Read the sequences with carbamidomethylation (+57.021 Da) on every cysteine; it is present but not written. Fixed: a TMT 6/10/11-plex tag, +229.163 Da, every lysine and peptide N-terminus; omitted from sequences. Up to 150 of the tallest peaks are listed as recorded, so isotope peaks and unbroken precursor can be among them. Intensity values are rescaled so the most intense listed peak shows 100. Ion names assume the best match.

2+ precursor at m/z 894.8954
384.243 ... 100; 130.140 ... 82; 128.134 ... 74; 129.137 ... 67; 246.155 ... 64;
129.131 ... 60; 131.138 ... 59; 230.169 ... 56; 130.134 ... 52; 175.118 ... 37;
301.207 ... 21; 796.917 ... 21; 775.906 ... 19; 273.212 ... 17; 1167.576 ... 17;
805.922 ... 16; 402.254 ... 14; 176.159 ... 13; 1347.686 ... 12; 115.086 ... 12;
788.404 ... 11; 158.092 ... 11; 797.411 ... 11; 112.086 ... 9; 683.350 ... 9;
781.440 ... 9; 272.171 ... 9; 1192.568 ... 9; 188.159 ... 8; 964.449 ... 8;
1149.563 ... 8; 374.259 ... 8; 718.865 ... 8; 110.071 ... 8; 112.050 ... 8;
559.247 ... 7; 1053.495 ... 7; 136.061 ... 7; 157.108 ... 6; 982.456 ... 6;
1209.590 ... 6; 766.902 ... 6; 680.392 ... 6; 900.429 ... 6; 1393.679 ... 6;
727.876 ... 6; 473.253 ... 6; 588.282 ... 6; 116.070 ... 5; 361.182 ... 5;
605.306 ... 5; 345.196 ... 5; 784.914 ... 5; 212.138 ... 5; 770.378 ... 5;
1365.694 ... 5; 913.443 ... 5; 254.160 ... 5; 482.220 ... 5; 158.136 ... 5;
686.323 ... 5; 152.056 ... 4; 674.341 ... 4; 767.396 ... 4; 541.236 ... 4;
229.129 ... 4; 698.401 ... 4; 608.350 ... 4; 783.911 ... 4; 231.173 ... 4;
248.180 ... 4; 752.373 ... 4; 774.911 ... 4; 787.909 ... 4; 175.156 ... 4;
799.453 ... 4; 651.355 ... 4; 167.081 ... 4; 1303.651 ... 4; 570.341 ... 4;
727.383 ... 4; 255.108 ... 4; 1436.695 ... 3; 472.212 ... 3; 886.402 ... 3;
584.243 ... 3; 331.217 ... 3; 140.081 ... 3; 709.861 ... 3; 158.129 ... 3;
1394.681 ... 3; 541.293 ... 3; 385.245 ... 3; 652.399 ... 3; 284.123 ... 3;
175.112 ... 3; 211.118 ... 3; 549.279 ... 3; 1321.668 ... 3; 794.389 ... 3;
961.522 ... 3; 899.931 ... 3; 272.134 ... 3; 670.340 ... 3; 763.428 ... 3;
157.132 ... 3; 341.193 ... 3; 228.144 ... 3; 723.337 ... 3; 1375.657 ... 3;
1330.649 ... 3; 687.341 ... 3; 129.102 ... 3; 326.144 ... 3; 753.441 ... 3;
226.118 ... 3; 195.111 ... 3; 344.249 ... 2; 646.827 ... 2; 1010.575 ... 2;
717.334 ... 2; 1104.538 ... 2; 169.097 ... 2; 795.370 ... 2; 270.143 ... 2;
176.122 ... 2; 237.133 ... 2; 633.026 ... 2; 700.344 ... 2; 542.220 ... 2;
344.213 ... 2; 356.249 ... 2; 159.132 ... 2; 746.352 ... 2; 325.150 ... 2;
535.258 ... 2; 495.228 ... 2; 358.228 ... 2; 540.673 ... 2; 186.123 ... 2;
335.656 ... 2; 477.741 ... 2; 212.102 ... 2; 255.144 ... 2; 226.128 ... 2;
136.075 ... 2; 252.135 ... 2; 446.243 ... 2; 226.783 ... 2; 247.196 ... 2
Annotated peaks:
175.12 → y1
246.16 → y2
361.18 → y3
301.21 → b1
482.22 → b2
157.11 → y1-H2O
158.09 → y1-NH3
228.14 → y2-H2O
229.13 → y2-NH3
472.21 → y4-H2O
559.25 → y5-H3PO4
913.44 → y8-H3PO4
1209.59 → y11-H3PO4
605.31 → y11-H3PO4^2+
384.24 → b2-H3PO4
680.39 → b5-H3PO4
781.44 → b6-H3PO4
723.34 → b11-H3PO4^2+
273.21 → a1
651.36 → PAQTPR internal
112.09 → imm R-NH3
230.17 → intact tag
128.13 → tag reporter
129.13 → tag reporter
129.14 → tag reporter
130.13 → tag reporter
130.14 → tag reporter
131.14 → tag reporter
176.12 → y1 isotope
231.17 → intact tag isotope
385.25 → b2-H3PO4 isotope
First choice: AT(ph)PAQTPRS(ph)EDAR
How sure: 0.80
Alternatives: ATPAQT(ph)PRS(ph)EDAR - 0.20
From protein: DNA replication licensing factor MCM4 (MCM4, P33991); Taxon: Homo sapiens

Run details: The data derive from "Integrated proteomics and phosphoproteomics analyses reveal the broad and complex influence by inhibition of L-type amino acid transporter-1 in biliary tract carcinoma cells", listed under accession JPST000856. Sample origin: Homo sapiens. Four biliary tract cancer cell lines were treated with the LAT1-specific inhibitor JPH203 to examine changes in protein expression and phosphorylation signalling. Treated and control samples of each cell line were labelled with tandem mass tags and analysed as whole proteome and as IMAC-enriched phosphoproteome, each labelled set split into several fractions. Conditions of this sample: strain: KKU-100; material: biliary tract cancer cells; extract: IMAC phosphopeptide enrichment. Cleaved with trypsin. Spectra from Q Exactive.